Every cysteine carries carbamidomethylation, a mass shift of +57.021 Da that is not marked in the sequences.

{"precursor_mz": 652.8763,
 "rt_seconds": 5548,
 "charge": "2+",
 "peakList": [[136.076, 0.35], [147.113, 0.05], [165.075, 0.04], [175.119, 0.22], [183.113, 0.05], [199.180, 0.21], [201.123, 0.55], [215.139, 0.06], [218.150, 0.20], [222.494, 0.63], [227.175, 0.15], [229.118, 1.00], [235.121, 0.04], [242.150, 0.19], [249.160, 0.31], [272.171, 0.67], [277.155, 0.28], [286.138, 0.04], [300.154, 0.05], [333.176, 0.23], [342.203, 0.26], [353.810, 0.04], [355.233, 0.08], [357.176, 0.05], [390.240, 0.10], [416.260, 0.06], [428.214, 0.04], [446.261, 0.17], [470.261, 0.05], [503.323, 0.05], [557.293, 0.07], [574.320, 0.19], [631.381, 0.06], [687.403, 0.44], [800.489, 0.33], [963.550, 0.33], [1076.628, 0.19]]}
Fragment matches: 136.076 immonium Y, 147.113 y1, 199.180 int(LL-28), 201.123 a2, 218.150 y2, 227.175 int(LL), 229.118 b2, 242.150 int(LQ), 249.160 int(LY-28), 277.155 int(LY), 300.154 int(IDA), 333.176 y3, 342.203 b3, 355.233 int(LLQ), 357.176 int(QID), 390.240 int(LYL), 428.214 int(QIDA), 446.261 y4, 470.261 int(LQID), 503.323 int(LYLL), 557.293 y5-17, 574.320 y5, 687.403 y6, 800.489 y7, 963.550 y8, 1076.628 y9
Peptide call: VELYLLQIDAK - 0.99
PTMs: none
Mass error: -0.5 ppm
Matched intensity: 75%
Bonds covered: 9 of 10
From protein: DUF952 domain-containing protein (KK1_011021, A0A151TXK3)
Species: Cajanus cajan
Observed mass: 1303.738 Da
Residues the ladder does not order: V1-E2

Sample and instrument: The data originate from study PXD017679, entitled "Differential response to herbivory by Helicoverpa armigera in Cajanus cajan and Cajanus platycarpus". Origin (species): Cajanus cajan. Leaf protein extraction, FASP digestion with trypsin, C18 stage-tip cleanup, LC-MS/MS on Q Exactive HF. Recorded for this sample: material: leaf. For digestion, trypsin was used. Analysis was carried out on Q Exactive HF.